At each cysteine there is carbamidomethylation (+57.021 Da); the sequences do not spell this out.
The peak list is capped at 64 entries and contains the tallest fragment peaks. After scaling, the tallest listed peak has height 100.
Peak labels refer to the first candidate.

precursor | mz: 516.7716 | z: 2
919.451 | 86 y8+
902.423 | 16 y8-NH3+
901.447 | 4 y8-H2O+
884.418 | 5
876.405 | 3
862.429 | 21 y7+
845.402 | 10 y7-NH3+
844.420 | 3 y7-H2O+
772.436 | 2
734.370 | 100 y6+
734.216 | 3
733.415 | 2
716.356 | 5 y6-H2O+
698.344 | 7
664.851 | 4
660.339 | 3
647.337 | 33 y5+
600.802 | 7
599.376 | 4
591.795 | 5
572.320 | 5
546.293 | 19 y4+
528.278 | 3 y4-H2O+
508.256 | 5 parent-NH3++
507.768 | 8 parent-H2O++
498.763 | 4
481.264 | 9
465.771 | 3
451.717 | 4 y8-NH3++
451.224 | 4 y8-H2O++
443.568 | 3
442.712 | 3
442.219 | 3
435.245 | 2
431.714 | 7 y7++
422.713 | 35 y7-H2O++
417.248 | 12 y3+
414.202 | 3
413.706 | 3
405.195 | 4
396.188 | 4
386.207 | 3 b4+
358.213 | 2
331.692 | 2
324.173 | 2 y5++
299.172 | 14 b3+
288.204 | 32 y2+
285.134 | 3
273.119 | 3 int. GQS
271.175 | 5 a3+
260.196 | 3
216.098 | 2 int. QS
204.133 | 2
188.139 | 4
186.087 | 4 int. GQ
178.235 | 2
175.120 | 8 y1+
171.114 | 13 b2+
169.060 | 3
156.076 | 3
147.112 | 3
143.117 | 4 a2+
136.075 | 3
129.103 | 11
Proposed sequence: LGQSTEELR (good)
Theoretical neutral mass: 1031.5247 Da
Error: +3.8 ppm
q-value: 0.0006
Precursor neutral mass: 1031.529 Da
Specificity: one end was not made by the enzyme
Residues whose order the peaks leave open: none

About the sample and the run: For digestion, trypsin was used. Instrument used: Orbitrap Fusion Lumos. Fragmentation used: HCD.